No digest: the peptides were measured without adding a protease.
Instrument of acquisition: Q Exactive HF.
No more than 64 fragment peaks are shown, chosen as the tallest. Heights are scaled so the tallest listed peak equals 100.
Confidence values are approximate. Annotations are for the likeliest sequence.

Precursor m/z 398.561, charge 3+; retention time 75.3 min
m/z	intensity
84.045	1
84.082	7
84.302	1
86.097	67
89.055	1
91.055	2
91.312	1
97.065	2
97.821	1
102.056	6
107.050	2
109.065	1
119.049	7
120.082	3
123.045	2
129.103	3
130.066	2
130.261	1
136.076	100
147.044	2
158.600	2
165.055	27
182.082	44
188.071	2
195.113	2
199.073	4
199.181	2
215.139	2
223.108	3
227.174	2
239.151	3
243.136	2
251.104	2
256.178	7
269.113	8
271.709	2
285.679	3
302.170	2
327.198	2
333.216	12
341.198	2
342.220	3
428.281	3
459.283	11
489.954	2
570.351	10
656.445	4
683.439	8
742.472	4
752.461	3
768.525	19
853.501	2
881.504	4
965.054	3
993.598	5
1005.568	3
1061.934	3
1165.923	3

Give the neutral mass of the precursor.
Neutral mass: 1192.661 Da; formula: (m/z − 1.00728) × 3.

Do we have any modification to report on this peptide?
No, none to report.

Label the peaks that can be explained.
y1 +Y	182.082
y2 +S	269.113
b2 +VR	256.178
b4 +WK	570.351
b4^2+	285.679
b5 +I	683.439
b5^2+	342.220
y2-H2O	251.104
b2-NH3	239.151
b5-H2O^2+	333.216
int II-CO	199.181
int IE-CO	215.139
int II	227.174
int IE	243.136
immonium E-H2O	84.045
immonium K-NH3	84.082
immonium L/I	86.097
immonium E	102.056
immonium Y	136.076

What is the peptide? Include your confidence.
1. VRWKIIESY, 0.99

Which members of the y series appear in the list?
y1 and y2.

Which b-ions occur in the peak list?
b2, b4 and b5.

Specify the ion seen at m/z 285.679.
The m/z 285.679 peak is b4^2+, meaning the first 4 residues (VRWK), charge 2+.

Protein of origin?
Macrophage colony-stimulating factor 1 receptor (CSF1R, P07333), residues 548 to 556.